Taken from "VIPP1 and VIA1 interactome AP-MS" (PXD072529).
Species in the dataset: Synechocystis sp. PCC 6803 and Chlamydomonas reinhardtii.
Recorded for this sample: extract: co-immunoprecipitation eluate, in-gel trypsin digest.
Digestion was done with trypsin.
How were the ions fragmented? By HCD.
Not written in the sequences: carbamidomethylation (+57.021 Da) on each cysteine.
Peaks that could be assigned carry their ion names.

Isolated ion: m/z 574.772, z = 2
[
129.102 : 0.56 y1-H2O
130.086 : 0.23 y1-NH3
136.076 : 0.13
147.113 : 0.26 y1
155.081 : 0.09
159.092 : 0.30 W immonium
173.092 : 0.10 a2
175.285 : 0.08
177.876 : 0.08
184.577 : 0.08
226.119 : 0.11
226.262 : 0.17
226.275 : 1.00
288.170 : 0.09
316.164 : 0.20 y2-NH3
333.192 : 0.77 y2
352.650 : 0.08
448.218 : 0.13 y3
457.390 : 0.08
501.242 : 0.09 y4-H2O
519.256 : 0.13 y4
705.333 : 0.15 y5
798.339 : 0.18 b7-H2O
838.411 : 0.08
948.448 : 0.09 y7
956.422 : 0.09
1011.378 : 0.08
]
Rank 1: EADKWADWK
P(correct): 99%
Modifications: none
Elemental formula: C53H73N13O16
Calculated mass: 1147.5298 Da
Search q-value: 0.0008
Source protein: Chlorophyll a-b binding protein, chloroplastic (LhcI-4, Q75VY7)
Observed mass: 1147.529 Da